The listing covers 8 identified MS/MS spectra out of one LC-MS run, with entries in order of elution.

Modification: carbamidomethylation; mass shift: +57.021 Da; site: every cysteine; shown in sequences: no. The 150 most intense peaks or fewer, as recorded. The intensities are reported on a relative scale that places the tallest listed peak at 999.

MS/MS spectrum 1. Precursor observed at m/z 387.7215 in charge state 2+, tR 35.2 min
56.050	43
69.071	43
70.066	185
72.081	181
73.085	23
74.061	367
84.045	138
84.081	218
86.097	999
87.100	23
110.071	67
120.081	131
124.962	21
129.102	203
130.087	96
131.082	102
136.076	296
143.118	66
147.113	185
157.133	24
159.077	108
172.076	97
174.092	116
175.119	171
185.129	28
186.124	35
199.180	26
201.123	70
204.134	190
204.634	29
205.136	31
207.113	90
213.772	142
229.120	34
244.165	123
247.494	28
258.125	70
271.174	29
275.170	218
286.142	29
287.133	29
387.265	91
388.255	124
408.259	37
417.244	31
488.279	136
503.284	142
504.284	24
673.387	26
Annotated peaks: y1 (147.11), y2 (204.13), y3 (275.17), y5 (503.28), y7 (673.39), b2 (159.08), y1-H2O (129.10), y1-NH3 (130.09), y2-H2O (186.12), a1 (74.06), a2 (131.08), a3 (244.17), internal IA-CO (157.13), internal IA (185.13), internal ID-CO (201.12), internal ID (229.12), immonium K-NH3 (84.08), immonium L/I (86.10), immonium L/I isotope (87.10), y2 isotope (205.14), y5 isotope (504.28)
Potential peptides: {"TGIDIAGK": "high, 99%"}
Formula: C33H59N9O12
Precursor mass error: +0.2 ppm
Protein: C-1-tetrahydrofolate synthase, cytoplasmic (DPMN_089028, A0A9D4KVM2)

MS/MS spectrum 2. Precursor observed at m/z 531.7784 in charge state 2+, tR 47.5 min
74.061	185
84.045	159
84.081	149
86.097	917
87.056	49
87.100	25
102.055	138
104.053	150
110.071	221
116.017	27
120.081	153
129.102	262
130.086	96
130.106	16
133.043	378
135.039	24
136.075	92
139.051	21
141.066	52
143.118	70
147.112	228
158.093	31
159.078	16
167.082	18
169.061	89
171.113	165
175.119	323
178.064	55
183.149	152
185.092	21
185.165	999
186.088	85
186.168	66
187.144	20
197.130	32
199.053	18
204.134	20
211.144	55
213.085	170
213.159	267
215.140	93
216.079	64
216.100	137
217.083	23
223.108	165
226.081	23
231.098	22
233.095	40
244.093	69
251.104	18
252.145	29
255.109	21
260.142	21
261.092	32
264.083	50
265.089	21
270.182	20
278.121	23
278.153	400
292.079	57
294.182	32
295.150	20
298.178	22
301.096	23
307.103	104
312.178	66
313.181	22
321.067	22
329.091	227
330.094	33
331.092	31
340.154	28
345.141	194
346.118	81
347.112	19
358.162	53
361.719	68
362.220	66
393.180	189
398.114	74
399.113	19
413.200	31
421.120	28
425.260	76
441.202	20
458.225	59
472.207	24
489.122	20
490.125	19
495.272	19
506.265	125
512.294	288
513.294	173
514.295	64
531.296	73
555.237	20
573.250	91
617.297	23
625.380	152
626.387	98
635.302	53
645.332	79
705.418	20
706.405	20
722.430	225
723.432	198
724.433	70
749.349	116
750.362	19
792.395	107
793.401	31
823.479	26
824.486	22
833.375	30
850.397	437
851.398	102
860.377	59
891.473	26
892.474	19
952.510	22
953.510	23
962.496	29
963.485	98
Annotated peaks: y1 (147.11), y2 (278.15), y3 (393.18), y4 (506.27), y5 (635.30), y6 (749.35), y7 (850.40), y8 (963.49), b2 (213.16), y1-H2O (129.10), y1-NH3 (130.09), y2-H2O (260.14), y5-H2O (617.30), y7-NH3 (833.38), a2 (185.17), internal TNE (345.14), internal ELD (358.16), internal LTNE (458.23), immonium T (74.06), immonium E-H2O (84.05), immonium K-NH3 (84.08), immonium L/I (86.10), immonium N (87.06), immonium E (102.06), immonium M (104.05), immonium L/I isotope (87.10), y1-H2O isotope (130.11), a2 isotope (186.17), y7 isotope (851.40)
Potential peptides: {"VLTNELDMK": "high, 99%"}
Formula: C45H79N11O16S
Precursor mass error: -0.4 ppm
Protein: C1q domain-containing protein (DPMN_190397, A0A9D4DU40)

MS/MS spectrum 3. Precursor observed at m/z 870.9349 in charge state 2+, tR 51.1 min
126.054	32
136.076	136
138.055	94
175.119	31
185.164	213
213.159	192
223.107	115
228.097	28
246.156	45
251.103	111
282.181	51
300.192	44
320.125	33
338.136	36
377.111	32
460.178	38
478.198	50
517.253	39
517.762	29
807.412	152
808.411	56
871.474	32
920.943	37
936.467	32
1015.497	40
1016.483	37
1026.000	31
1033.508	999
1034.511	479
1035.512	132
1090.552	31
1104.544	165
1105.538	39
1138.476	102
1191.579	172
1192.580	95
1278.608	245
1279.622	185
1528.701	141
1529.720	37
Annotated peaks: y1 (175.12), y2 (246.16), y7 (807.41), y9 (1033.51), y9++ (517.25), y10 (1104.54), y11 (1191.58), y12 (1278.61), y14 (1528.70), b2 (213.16), b3 (300.19), y9-H2O (1015.50), y9-NH3 (1016.48), b3-H2O (282.18), a2 (185.16), internal SY-CO (223.11), internal SY (251.10), internal SYS-H2O (320.13), internal SYS (338.14), immonium Y (136.08), y7 isotope (808.41), y9 isotope (1034.51), y9 2nd isotope (1035.51), y11 isotope (1192.58), y12 isotope (1279.62)
Potential peptides: {"LVSYSSAPEGFQTQAR": "high, 99%"}
Formula: C76H117N21O26
Precursor mass error: +4.2 ppm
Protein: Uncharacterized protein (DPMN_000927, A0A9D4MIY7)

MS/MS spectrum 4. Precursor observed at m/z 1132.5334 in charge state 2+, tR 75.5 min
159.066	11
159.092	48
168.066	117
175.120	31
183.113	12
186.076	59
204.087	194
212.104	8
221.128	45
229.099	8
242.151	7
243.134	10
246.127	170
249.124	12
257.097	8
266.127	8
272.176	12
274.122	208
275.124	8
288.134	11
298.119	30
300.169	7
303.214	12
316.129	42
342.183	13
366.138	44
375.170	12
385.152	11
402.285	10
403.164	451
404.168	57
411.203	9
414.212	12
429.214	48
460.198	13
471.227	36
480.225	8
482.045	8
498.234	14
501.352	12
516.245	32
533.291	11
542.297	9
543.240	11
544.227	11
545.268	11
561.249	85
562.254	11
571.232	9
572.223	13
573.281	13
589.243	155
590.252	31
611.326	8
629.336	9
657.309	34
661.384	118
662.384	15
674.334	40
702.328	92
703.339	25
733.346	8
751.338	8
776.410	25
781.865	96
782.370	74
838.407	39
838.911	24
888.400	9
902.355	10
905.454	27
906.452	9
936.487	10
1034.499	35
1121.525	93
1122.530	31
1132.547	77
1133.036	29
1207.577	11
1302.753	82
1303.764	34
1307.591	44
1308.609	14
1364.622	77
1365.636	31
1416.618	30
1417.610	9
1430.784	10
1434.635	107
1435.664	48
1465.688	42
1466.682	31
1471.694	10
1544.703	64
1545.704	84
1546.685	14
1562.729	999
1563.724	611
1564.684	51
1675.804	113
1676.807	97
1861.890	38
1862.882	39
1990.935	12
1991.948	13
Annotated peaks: y2 (303.21), y3 (402.29), y4 (501.35), y5 (661.38), y6 (776.41), y7 (905.45), y8 (1034.50), y9 (1121.53), y10 (1307.59), y11 (1364.62), y12 (1465.69), y12++ (733.35), y13 (1562.73), y13++ (781.87), y14 (1675.80), y14++ (838.41), y15 (1861.89), y16 (1990.94), b2 (274.12), b3 (403.16), b4 (589.24), b5 (702.33), y13-H2O (1544.70), y13-NH3 (1545.70), b3-H2O (385.15), b4-H2O (571.23), a2 (246.13), a3 (375.17), a4 (561.25), a5 (674.33), internal LE (243.13), internal WL-CO (272.18), internal EW-CO (288.13), internal EW-H2O (298.12), internal WL (300.17), internal EW (316.13), internal LEW-H2O (411.20), internal LEW (429.21), internal LEWL (542.30), immonium W (159.09), b2 isotope (275.12), b3 isotope (404.17), a4 isotope (562.25), b4 isotope (590.25), y5 isotope (662.38), y13++ isotope (782.37), y14++ isotope (838.91), y7 isotope (906.45), y9 isotope (1122.53), y11 isotope (1365.64), y12 isotope (1466.68), y13 isotope (1563.72), y14 isotope (1676.81), y15 isotope (1862.88), y16 isotope (1991.95)
Potential peptides: {"CLEWLPTGWSEEDCVVRK": "high, 99%"}
Formula: C99H150N26O31S2
Precursor mass error: +5.3 ppm
Protein: C-type lectin domain-containing protein (DPMN_120868, A0A9D4GPR0)

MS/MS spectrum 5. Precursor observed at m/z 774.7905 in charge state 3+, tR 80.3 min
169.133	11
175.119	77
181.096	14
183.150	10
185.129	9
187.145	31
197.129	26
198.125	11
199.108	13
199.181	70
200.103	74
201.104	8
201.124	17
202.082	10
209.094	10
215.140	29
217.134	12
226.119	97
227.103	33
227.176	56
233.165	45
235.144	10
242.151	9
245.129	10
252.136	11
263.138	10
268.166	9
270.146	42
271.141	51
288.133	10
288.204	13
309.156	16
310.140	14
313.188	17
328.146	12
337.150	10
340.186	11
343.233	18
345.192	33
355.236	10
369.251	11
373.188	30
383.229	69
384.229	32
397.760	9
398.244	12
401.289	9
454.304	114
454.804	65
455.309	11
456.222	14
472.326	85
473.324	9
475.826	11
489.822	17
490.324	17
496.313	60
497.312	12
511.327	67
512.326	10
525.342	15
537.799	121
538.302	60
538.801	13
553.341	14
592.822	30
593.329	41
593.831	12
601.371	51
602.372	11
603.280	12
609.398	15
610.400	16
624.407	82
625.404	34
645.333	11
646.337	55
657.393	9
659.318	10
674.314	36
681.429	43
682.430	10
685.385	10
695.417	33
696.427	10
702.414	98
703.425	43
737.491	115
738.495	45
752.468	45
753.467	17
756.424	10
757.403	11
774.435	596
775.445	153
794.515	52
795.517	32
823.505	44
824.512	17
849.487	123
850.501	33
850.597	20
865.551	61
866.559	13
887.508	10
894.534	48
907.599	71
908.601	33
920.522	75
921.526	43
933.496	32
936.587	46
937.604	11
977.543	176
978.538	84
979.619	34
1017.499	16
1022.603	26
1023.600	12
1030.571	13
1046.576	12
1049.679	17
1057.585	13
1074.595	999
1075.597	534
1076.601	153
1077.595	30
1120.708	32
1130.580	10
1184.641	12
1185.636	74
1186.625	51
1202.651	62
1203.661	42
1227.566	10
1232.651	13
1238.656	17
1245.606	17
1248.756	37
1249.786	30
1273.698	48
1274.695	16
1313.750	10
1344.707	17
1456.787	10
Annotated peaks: y1 (175.12), y2 (288.20), y3 (401.29), y4 (472.33), y5 (601.37), y6 (702.41), y7 (849.49), y8 (920.52), y9 (977.54), y10 (1074.60), y10++ (537.80), y11 (1202.65), y12 (1273.70), y13 (1344.71), b2 (227.18), b6 (624.41), b7 (737.49), b7++ (369.25), b9 (907.60), b9++ (454.30), b10++ (489.82), b11 (1049.68), b11++ (525.34), b12 (1120.71), b13 (1248.76), y6-NH3 (685.39), y10-NH3 (1057.59), y11-H2O (1184.64), y11-NH3 (1185.64), y11-H2O++ (592.82), b3-H2O++ (169.13), a2 (199.18), internal PT-H2O (181.10), internal AI (185.13), internal QP-CO (198.13), internal PT (199.11), internal AQ (200.10), internal QP (226.12), internal IGA (242.15), internal PTA-H2O (252.14), internal PTA (270.15), internal AAQ (271.14), internal IGAA (313.19), internal AIIG (355.24), internal PGAF (373.19), internal PTAI (383.23), internal PTAII (496.31), internal PGAFTE (603.28), internal AQ isotope (201.10), internal PTAI isotope (384.23), b9++ isotope (454.80), b9++ 2nd isotope (455.31), b10++ isotope (490.32), internal PTAII isotope (497.31), y10++ isotope (538.30), y10++ 2nd isotope (538.80), y5 isotope (602.37), b7 isotope (738.50), b9 isotope (908.60), y8 isotope (921.53), y9 isotope (978.54), y10 isotope (1075.60), y10 2nd isotope (1076.60), y10 3rd isotope (1077.60), y11 isotope (1203.66), y12 isotope (1274.70)
Potential peptides: {"LIKPTAIIGAAAQPGAFTEAILR": "high, 98%"}
Formula: C107H180N28O29
Precursor mass error: +1.1 ppm

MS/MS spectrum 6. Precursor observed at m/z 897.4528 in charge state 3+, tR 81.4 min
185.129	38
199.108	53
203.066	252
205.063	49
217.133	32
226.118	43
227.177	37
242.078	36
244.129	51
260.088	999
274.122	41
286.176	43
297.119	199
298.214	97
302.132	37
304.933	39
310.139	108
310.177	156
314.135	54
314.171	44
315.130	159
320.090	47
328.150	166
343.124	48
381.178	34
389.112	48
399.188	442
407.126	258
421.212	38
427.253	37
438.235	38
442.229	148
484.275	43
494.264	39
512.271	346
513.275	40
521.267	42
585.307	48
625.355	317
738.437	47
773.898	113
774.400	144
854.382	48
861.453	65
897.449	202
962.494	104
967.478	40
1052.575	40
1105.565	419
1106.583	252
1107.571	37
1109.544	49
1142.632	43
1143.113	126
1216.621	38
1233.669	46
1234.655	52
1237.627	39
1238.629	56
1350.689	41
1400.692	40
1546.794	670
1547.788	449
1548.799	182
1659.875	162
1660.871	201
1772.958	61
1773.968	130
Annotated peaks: y2 (310.18), y3 (438.24), y4 (585.31), y6 (861.45), y8 (1105.57), y9 (1233.67), y12 (1546.79), y12++ (773.90), y13 (1659.88), y14 (1772.96), y19++ (1142.63), b2 (203.07), b3 (260.09), b4 (407.13), y3-NH3 (421.21), b3-H2O (242.08), b4-CH4SO (343.12), b4-H2O (389.11), b10-CH4SO (967.48), p+++ (897.45), internal AI (185.13), internal PT (199.11), internal GM[+15.9949] (205.06), internal II (227.18), internal DK (244.13), internal AII (298.21), internal PTE-H2O (310.14), internal PTD (314.14), internal EAI (314.17), internal DGM[+15.9949] (320.09), internal PTE (328.15), internal PTEA (399.19), internal EAII (427.25), internal PTDK (442.23), internal PTEAI (512.27), internal PTEAII (625.36), internal PTEAI isotope (513.28), y12++ isotope (774.40), y12 isotope (1547.79), y12 2nd isotope (1548.80), y13 isotope (1660.87)
Potential peptides: {"SDGM[+15.9949]PTEAIILPTDKPFYLFQYK": "high, 99%"}
Formula: C126H188N26O37S
Precursor mass error: +0.6 ppm
Protein: MACPF domain-containing protein (DPMN_076564, A0A9D3YNB1)

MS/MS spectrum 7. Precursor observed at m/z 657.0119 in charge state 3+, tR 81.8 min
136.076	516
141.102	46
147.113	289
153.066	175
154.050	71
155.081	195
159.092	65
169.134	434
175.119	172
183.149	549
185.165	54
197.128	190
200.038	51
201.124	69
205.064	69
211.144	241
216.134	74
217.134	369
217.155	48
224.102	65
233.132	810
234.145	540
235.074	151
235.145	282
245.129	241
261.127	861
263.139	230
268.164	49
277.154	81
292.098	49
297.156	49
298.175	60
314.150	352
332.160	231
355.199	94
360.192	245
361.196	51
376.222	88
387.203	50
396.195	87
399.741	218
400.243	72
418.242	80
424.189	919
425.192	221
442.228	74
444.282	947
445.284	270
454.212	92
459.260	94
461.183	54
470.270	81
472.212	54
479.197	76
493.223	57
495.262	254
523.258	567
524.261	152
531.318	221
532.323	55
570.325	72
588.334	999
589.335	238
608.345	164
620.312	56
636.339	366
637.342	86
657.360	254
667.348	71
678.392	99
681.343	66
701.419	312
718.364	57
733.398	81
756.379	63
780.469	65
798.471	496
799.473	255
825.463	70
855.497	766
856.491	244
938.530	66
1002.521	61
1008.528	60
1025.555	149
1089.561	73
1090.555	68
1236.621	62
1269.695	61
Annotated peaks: y1 (147.11), y2 (234.15), y4 (444.28), y5 (531.32), y6 (588.33), y7 (701.42), y8 (798.47), y8++ (399.74), y9 (855.50), y10 (1002.52), y11 (1089.56), y12 (1236.62), y13++ (667.35), b2 (261.13), b3 (424.19), b4 (523.26), b5 (636.34), b6 (733.40), y2-H2O (216.13), y6-H2O (570.33), y8-H2O (780.47), y10-CH4SO (938.53), b2-CH4SO (197.13), b3-CH4SO (360.19), b4-CH4SO (459.26), a2 (233.13), a3 (396.20), a4 (495.26), a5 (608.35), internal GP (155.08), internal IP-CO (183.15), internal LS (201.12), internal M[+15.9949]G (205.06), internal IP (211.14), internal PF-CO (217.13), internal SM[+15.9949] (235.07), internal YV-CO (235.15), internal PF (245.13), internal YV (263.14), internal GPI (268.16), internal LY (277.15), internal SM[+15.9949]G (292.10), internal SPL (298.18), internal PFS-H2O (314.15), internal PFS (332.16), internal PIGS (355.20), internal LYV (376.22), internal PFSM[+15.9949] (479.20), immonium Y (136.08), b3-CH4SO isotope (361.20), y8++ isotope (400.24), b3 isotope (425.19), y4 isotope (445.28), b4 isotope (524.26), y5 isotope (532.32), y6 isotope (589.34), b5 isotope (637.34), y8 isotope (799.47), y11 isotope (1090.56)
Potential peptides: {"M[+15.9949]LYVIPFSM[+15.9949]GPIGSPLSK": "high, 99%"}
Formula: C91H145N19O25S2
Precursor mass error: +1.9 ppm
Protein: phosphoenolpyruvate carboxykinase (GTP) (DPMN_174514, A0A9D4E6I1)

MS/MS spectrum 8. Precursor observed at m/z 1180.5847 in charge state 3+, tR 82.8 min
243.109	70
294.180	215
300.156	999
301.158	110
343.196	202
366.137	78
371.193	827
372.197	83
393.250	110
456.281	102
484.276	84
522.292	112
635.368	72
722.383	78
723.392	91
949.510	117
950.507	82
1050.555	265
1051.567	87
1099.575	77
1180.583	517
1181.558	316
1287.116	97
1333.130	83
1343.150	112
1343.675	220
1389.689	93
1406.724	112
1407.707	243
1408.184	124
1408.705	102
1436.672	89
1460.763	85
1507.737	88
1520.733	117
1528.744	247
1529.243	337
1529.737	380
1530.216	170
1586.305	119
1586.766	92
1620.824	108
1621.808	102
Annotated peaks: y2 (294.18), y3 (393.25), y4 (522.29), y5 (635.37), y7 (949.51), y8 (1050.56), y11 (1406.72), y13 (1620.82), y21++ (1343.15), y22++ (1407.71), y24++ (1528.74), b3 (300.16), b4 (371.19), b5 (484.28), y11-NH3 (1389.69), b22-H2O++ (1287.12), a4 (343.20), a5 (456.28), p+++ (1180.58), internal NQ (243.11), b3 isotope (301.16), b4 isotope (372.20), y7 isotope (950.51), y8 isotope (1051.57), y24++ isotope (1529.24), y24++ 2nd isotope (1529.74)
Potential peptides: {"ALDAINQEIMEDERYKDVENLTWQLEVFK": "fairly high, 90%"}
Formula: C157H243N39O52S
Precursor mass error: +0.9 ppm
Protein: EF-hand domain-containing protein (DPMN_051188, A0A9D4CHF6)

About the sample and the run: The sample was obtained from Dreissena polymorpha. Proteins were subjected to digestion with trypsin. What were the spectra measured on? Q Exactive HF.